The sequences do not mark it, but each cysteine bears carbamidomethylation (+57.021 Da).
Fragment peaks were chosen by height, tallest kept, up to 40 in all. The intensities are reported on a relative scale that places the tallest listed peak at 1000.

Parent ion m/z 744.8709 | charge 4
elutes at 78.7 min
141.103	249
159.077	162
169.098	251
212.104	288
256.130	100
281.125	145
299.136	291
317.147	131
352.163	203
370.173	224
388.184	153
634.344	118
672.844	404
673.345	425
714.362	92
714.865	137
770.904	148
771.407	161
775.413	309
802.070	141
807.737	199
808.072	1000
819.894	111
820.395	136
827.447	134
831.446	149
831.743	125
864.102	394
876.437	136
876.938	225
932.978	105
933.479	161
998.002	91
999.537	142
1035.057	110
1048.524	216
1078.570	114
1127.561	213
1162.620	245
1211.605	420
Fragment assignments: 159.077 -> b2, 212.104 -> b3-H2O, 256.130 -> internal-SAP, 299.136 -> b4-H2O, 317.147 -> b4, 370.173 -> b5-H2O, 388.184 -> b5, 634.344 -> y5, 672.844 -> y11^2, 673.345 -> y11^2 13C, 714.362 -> y12-H3PO4^2, 714.865 -> y12-H3PO4^2 13C, 770.904 -> y13-H3PO4^2, 771.407 -> y13-H3PO4^2 13C, 807.737 -> y21^3, 819.894 -> y13^2, 820.395 -> y13^2 13C, 827.447 -> y14-H3PO4^2, 876.437 -> y14^2, 876.938 -> y14^2 13C, 932.978 -> y15^2, 933.479 -> y15^2 13C
First choice: ASASAPAPASATEILLT[+79.9663]PAREEQPPQHR, strong
Modifications: phosphorylation on T17; Explained intensity: 47%; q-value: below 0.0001; Protein's organism: Homo sapiens; Precursor neutral mass: 2975.454 Da

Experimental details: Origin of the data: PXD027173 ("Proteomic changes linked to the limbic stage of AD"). The sample was obtained from Homo sapiens. Protease for the digest: trypsin. The instrument was Q Exactive HF, and the fragmentation method was HCD.